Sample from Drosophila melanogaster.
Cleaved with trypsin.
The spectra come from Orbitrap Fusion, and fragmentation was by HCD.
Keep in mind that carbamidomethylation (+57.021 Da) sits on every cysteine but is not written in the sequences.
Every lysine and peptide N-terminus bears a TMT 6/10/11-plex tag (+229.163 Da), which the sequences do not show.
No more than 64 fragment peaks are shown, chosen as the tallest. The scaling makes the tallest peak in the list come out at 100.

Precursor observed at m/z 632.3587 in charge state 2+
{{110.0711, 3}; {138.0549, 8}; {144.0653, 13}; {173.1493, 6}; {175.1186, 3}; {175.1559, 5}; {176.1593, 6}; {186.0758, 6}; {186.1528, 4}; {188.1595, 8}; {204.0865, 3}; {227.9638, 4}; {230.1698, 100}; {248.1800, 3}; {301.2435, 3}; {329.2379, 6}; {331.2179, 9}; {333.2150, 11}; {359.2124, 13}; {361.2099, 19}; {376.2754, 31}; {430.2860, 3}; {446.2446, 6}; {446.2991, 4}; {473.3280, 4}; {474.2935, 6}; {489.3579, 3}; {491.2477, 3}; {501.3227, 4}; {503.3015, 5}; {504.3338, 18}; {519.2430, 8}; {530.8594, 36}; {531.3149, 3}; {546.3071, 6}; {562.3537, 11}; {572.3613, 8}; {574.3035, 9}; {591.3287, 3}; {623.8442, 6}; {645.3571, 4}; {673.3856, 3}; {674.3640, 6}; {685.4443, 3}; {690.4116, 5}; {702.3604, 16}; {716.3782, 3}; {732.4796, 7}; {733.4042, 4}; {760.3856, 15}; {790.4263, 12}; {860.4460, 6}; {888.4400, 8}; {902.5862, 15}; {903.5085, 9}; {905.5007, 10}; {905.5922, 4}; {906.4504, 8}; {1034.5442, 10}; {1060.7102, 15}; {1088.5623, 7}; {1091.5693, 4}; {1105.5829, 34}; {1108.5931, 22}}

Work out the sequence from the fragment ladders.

The neutral mass is 1262.703 Da for the 2+ precursor at m/z 632.3587.

y ladder from the C-terminus, baseline water + proton = 19.018:
y1 376.2754: +357.2576 = K(+229.16)
y2 504.3338: +128.0584 = Q
y4 733.4042: +229.0704 = possibly D + N
y5 790.4263: +57.0221 = G
y6 903.5085: +113.0822 = L/I
From the end of the y ladder to the whole peptide (MH+): 360.20 = M with the terminal +229.16

Reading from the N-terminal end, the b series starts at a proton (1.007):
b1 361.2099: +360.2026 = M with the terminal +229.16
b2 474.2935: +113.0836 = L/I
b3 531.3149: +57.0214 = G
b4 645.3571: +114.0422 = N
b5 760.3856: +115.0285 = D
b6 888.4400: +128.0544 = Q
Going from the last b ion to the whole peptide (MH+ minus water): 357.26 = K(+229.16)

For the matched peptide, MIGNDQK, the calculated mass is 1262.706 Da. Telling L from I takes more than these masses.

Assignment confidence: firm
Peak identities: cleaved tag (230.1698); a_1+ (333.2150); b_1+ (361.2099); y_1+ (376.2754); a_2+ (446.2991); b_2+ (474.2935); y_2+ (504.3338); b_3+ (531.3149); parent-NH3++ (623.8442); b_4+ (645.3571); y_4-NH3+ (716.3782); y_4+ (733.4042); b_5+ (760.3856); y_5+ (790.4263); a_6+ (860.4460); b_6+ (888.4400); y_6+ (903.5085)